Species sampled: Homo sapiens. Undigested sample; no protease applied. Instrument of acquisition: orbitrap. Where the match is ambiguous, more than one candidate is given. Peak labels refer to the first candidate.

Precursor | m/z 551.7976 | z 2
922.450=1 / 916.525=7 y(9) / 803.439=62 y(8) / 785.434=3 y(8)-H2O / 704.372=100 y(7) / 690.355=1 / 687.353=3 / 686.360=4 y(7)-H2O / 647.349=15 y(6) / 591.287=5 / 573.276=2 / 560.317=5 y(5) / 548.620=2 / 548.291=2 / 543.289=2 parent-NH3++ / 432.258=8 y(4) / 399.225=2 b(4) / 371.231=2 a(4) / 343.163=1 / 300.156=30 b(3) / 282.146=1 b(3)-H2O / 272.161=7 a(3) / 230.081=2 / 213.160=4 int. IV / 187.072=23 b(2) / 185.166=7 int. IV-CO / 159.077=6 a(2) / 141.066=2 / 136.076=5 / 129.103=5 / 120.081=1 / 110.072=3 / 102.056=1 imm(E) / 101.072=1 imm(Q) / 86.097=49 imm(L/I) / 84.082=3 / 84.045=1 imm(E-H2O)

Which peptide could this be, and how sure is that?
GEIVGSQGSRL - 99%

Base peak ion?
m/z 704.372: y(7), the last 7 residues (GSQGSRL), charge 1+.

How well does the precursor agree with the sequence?
Computed m/z 551.7962, giving +2.5 ppm error.